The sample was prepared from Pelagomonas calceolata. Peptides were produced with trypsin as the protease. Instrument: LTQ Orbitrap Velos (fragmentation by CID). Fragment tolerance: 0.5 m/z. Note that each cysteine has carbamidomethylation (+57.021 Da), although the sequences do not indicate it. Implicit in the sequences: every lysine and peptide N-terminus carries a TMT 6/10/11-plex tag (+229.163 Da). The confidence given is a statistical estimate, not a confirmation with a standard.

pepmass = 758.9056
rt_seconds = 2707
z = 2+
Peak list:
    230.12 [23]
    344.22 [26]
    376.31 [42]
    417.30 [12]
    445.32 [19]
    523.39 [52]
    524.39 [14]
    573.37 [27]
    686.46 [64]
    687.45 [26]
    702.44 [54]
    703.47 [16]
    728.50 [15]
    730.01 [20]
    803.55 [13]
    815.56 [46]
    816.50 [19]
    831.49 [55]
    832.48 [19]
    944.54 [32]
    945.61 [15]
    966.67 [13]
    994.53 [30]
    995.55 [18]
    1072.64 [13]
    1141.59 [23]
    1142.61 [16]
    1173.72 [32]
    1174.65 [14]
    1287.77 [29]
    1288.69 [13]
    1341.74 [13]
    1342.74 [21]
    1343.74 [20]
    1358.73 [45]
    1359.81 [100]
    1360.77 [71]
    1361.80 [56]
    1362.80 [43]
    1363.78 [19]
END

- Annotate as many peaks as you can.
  {"344.22": "b1", "376.31": "y1", "417.30": "a2", "445.32": "b2", "523.39": "y2", "524.39": "y2 isotope", "573.37": "b3", "686.46": "y3", "687.45": "y3 isotope", "702.44": "b4", "703.47": "b4 isotope", "815.56": "y4", "816.50": "y4 isotope", "831.49": "b5", "832.48": "b5 isotope", "944.54": "y5", "945.61": "y5 isotope", "994.53": "b6", "995.55": "b6 isotope", "1072.64": "y6", "1141.59": "b7", "1142.61": "b7 isotope", "1173.72": "y7", "1174.65": "y7 isotope"}

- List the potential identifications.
  NTQEEYFK, probability 99%

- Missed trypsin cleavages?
  No, none.